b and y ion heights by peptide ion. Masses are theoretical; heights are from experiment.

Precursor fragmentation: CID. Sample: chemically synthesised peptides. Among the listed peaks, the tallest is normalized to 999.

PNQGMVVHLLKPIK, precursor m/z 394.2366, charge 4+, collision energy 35
147.1128 14 y1
179.1284 26 y3(2+)
200.1477 6 y5(3+)
212.1030 39 b2
237.8424 4 y6(3+)
243.1759 13 y4(2+)
260.1969 5 y2
283.5287 26 y7(3+)
299.7180 10 y5(2+)
316.5515 102 y8(3+)
340.1616 45 b3
349.5743 210 y9(3+)
356.2600 27 y6(2+)
357.2496 74 y3
397.1830 29 b4
406.5656 2 b11(3+)
412.2617 23 y11(3+)
424.7895 135 y7(2+)
432.2133 28 b8(2+)
438.9165 13 b12(3+)
454.9478 16 y12(3+)
474.3237 669 y8(2+)
476.6112 39 b13(3+)
485.3446 18 y4
488.7553 48 b9(2+)
492.9622 36 y13(3+)
523.8578 999 y9(2+)
528.2235 179 b5
545.2973 39 b10(2+)
589.3781 87 y10(2+)
598.4286 21 y5
609.3448 17 b11(2+)
617.8889 49 y11(2+)
627.2919 39 b6
711.5127 32 y6
714.4132 1 b13(2+)
726.3604 2 b7
848.5717 4 y7
863.4193 1 b8
1089.5874 1 b10

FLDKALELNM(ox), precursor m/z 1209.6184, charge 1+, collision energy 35
376.1867 25 b3
393.1802 18 y3
504.2816 93 b4
522.2228 16 y4
575.3188 167 b5
635.3069 40 y5
688.4028 374 b6
706.3440 42 y6
817.4454 673 b7
834.4390 139 y7
930.5295 999 b8
949.4659 92 y8
1044.5724 506 b9
1062.5499 32 y9

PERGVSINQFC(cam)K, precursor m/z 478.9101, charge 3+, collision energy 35
147.1128 39 y1
192.1055 10 b3(2+)
220.6162 5 b4(2+)
227.1026 44 b2
270.1505 133 b5(2+)
291.6389 35 y4(2+)
307.1435 122 y2
313.6665 189 b6(2+)
348.6603 256 y5(2+)
370.2085 259 b7(2+)
383.2037 43 b3
405.2024 170 y6(2+)
427.2299 384 b8(2+)
440.2252 27 b4
448.7184 88 y7(2+)
454.2119 484 y3
491.2592 175 b9(2+)
539.2936 231 b5
564.7935 106 b10(2+)
582.2704 512 y4
604.8138 71 y10(2+)
626.3256 307 b6
644.8088 115 b11(2+)
669.3351 98 y11(2+)
696.3134 999 y5
739.4097 378 b7
809.3975 68 y6
853.4526 57 b8
896.4294 49 y7
981.5112 7 b9
995.4979 4 y8
1052.5193 5 y9
1128.5796 3 b10

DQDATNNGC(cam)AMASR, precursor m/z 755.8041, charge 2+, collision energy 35
244.0928 134 b2
262.1510 255 y2
333.1881 617 y3
359.1198 304 b3
430.1569 244 b4
464.2286 599 y4
531.2045 259 b5
535.2657 489 y5
541.2293 42 y10(2+)
634.2614 275 y12(2+)
645.2474 158 b6
695.2963 285 y6
698.2906 124 y13(2+)
752.3178 63 y7
816.3118 71 b8
866.3607 579 y8
976.3425 159 b9
980.4037 872 y9
1047.3796 181 b10
1081.4513 999 y10
1152.4884 356 y11
1178.4200 331 b11
1249.4572 333 b12
1267.5154 516 y12
1336.4893 100 b13

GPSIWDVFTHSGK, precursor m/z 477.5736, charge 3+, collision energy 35
146.0868 1 y3(2+)
147.1128 4 y1
155.0815 127 b2
204.1343 4 y2
214.6162 8 y4(2+)
242.1135 40 b3
265.1401 6 y5(2+)
291.1663 13 y3
338.6743 58 y6(2+)
355.1976 37 b4
388.2085 139 y7(2+)
428.2252 21 y4
445.7220 95 y8(2+)
529.2729 53 y5
538.7616 401 y9(2+)
541.2769 6 b5
570.7773 8 b10(2+)
595.3036 125 y10(2+)
614.2933 11 b11(2+)
638.8196 999 y11(2+)
642.8040 3 b12(2+)
656.3038 48 b6
676.3413 55 y6
755.3723 24 b7
775.4097 10 y7
890.4366 4 y8
902.4407 3 b8
1003.4883 1 b9
1076.5160 3 y9

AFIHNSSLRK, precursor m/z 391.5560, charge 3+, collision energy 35
147.1128 3 y1
208.6526 2 y3(2+)
219.1128 80 b2
235.1315 1 b4(2+)
252.1686 8 y4(2+)
292.1530 1 b5(2+)
295.6847 5 y5(2+)
303.2139 3 y2
332.1969 7 b3
335.6690 4 b6(2+)
352.7061 24 y6(2+)
416.2980 14 y3
421.2356 214 y7(2+)
469.2558 60 b4
477.7776 999 y8(2+)
503.3300 11 y4
513.7776 9 b9(2+)
551.3118 177 y9(2+)
583.2987 2 b5
590.3621 8 y5
670.3307 1 b6
704.4050 28 y6
757.3628 1 b7
841.4639 1 y7
870.4468 1 b8

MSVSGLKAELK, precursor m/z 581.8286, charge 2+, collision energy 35
219.0798 60 b2
260.1969 537 y2
318.1482 41 b3
351.2314 2 y6(2+)
352.1940 3 b7(2+)
379.7422 15 y7(2+)
389.2395 36 y3
405.1802 48 b4
423.2582 141 y8(2+)
452.2339 8 b9(2+)
460.2766 188 y4
462.2017 14 b5
472.7924 420 y9(2+)
516.3084 353 y10(2+)
575.2858 11 b6
588.3715 82 y5
701.4556 100 y6
703.3807 50 b7
758.4771 375 y7
774.4178 60 b8
845.5091 652 y8
903.4604 999 b9
944.5775 179 y9
1016.5445 208 b10
1031.6095 125 y10